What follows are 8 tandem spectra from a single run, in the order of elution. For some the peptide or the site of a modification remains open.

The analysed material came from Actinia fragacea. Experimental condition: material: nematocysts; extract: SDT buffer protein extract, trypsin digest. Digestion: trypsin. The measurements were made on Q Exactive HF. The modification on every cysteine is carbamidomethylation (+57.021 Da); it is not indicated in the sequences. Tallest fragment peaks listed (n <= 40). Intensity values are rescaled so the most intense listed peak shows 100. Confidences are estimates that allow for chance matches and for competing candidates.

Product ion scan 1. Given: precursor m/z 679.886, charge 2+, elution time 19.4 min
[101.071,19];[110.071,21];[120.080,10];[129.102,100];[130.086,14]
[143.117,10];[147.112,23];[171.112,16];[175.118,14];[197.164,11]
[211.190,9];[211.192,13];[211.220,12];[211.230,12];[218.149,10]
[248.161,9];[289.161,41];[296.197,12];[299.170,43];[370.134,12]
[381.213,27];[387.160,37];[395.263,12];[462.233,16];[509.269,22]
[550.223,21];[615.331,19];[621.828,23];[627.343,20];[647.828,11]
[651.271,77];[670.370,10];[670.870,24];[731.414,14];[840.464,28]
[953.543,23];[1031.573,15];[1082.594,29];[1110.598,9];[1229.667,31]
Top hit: KFELGRPPANTK with an M+1 precursor
Reliability: 0.99
Alternative assignments: none found
Ions assigned:
mz,ion
129.102,y1-H2O
1229.667,y11
1082.594,y10
840.464,y8
670.870,parent-NH3 2+
147.112,y1
953.543,y9
627.343,y6
615.331,y11 2+
731.414,b6
130.086,y1-NH3
670.370,parent-H2O 2+
120.080,immonium F
248.161,y2
1110.598,b10

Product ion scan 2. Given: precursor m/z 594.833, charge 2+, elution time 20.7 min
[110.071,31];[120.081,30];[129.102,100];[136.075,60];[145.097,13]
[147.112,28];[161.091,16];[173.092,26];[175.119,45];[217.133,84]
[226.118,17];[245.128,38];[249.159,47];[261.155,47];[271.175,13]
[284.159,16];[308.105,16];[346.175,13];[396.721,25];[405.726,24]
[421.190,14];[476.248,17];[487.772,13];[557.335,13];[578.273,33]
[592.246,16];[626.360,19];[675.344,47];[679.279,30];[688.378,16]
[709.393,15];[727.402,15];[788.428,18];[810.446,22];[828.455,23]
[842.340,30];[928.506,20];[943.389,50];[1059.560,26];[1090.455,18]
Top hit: KGSQVMAITPR with an M+1 precursor
Reliability: 0.80
Alternative assignments: none found
Ions assigned:
mz,ion
175.119,y1
1059.560,y10
688.378,y6
557.335,y5

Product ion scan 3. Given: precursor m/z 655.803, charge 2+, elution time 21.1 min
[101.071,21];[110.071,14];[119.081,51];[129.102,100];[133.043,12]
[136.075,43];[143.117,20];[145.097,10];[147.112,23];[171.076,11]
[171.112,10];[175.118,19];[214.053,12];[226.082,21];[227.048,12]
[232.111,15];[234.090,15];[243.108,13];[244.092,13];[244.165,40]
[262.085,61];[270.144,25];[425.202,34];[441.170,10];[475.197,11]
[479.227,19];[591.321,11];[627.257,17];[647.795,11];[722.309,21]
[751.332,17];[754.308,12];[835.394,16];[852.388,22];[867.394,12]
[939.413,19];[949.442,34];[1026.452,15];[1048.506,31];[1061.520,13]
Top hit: TCVNINECATK with an M+1 precursor
Reliability: 0.99
Alternative assignments: none found
Ions assigned:
mz,ion
129.102,y1-H2O
262.085,b2
949.442,y8
1048.506,y9
147.112,y1
722.309,y6
479.227,y4
835.394,y7
234.090,a2
133.043,immonium C(cam)
475.197,b4

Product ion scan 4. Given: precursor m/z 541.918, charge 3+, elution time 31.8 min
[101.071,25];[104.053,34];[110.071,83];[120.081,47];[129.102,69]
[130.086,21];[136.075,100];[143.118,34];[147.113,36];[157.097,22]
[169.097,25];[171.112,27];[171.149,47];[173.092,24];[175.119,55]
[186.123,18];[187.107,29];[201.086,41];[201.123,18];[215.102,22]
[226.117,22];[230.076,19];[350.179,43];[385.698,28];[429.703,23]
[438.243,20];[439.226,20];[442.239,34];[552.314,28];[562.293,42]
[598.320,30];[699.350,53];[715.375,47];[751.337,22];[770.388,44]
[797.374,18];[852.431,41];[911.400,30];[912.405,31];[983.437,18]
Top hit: unassigned

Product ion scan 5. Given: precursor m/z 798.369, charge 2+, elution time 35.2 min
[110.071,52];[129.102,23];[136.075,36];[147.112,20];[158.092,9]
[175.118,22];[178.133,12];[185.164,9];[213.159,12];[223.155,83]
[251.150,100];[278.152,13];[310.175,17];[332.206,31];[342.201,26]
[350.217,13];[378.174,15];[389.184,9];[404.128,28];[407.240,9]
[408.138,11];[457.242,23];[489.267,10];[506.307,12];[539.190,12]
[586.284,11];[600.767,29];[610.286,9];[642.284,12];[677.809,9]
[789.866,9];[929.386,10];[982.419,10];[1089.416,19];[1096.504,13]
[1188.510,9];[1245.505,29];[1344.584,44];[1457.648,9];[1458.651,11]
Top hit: HLVGVCYTEEEMK with an M+1 precursor
Reliability: 0.99
Alternative assignments: none found
Ions assigned:
mz,ion
251.150,b2
223.155,a2
110.071,immonium H
1344.584,y11
136.075,immonium Y
332.206,b3-H2O
1245.505,y10
129.102,y1-H2O
147.112,y1
1089.416,y8
278.152,y2
350.217,b3
506.307,b5
213.159,LV internal
1458.651,y12 isotope
929.386,y7
185.164,LV-CO internal
407.240,b4
389.184,y3-H2O
1457.648,y12

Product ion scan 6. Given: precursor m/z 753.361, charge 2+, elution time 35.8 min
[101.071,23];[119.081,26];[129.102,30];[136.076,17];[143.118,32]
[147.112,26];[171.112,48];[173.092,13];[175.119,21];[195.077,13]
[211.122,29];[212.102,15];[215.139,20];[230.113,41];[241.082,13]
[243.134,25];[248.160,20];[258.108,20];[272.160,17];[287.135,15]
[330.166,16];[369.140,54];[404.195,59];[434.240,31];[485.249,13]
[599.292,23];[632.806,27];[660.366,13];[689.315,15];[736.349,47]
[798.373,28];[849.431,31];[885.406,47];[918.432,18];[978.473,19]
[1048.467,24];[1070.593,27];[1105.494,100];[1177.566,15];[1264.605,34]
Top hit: VATQGYSGGSYWTK with an M+1 precursor
Reliability: 0.99
Alternative assignments: none found
Ions assigned:
mz,ion
1105.494,y10
171.112,b2
885.406,y8
143.118,a2
434.240,y3
129.102,y1-H2O
798.373,y7
147.112,y1
1048.467,y9
101.071,immonium Q
248.160,y2
136.076,immonium Y
272.160,b3
287.135,TQG internal
689.315,b7-H2O

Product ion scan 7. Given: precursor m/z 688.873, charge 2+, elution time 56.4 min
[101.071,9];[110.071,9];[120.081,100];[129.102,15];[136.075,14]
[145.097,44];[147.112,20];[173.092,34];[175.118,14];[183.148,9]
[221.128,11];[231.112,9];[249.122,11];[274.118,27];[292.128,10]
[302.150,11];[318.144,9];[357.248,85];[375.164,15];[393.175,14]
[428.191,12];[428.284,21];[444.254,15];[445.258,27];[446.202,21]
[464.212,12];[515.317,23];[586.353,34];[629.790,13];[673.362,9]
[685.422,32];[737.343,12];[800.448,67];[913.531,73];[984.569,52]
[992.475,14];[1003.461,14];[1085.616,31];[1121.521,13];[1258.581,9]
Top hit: GSFTALN[+0.9840]VASAPIK
Reliability: 0.99
Alternative assignments: none found
Ions assigned:
mz,ion
120.081,immonium F
357.248,y3
913.531,y9
800.448,y8
984.569,y10
145.097,TA-CO internal
173.092,TA internal
586.353,y6
685.422,y7
1085.616,y11
274.118,b3-H2O
515.317,y5
446.202,b5-H2O
428.284,y4
147.112,y1
375.164,b4-H2O
129.102,y1-H2O
393.175,b4
1003.461,b11-NH3
464.212,b5
249.122,FT internal
221.128,FT-CO internal
292.128,b3
231.112,FT-H2O internal

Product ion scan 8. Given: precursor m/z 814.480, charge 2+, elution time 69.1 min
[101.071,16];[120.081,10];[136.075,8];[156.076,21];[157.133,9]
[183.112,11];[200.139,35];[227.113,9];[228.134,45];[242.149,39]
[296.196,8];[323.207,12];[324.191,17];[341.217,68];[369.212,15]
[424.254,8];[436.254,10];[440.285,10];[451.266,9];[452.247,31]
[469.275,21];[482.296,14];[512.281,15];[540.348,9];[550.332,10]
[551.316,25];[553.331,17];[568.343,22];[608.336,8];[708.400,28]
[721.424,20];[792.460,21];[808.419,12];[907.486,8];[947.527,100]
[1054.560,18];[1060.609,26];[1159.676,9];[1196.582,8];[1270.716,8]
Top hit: QVLQVIPAAPVTALAH
Reliability: 0.99
Alternative assignments: none found
Ions assigned:
mz,ion
947.527,y10
341.217,b3
228.134,b2
242.149,LQ internal
200.139,a2
452.247,b4-NH3
708.400,y7
1060.609,y11
551.316,b5-NH3
568.343,b5
469.275,b4
156.076,y1
324.191,b3-NH3
553.331,PVTALA internal
101.071,a1
512.281,y5
369.212,APVT internal
482.296,PVTAL internal
323.207,b3-H2O
550.332,b5-H2O
436.254,PAAPV internal
440.285,VLQV internal
1159.676,y12
451.266,b4-H2O
540.348,a5
227.113,y2
1270.716,y13-NH3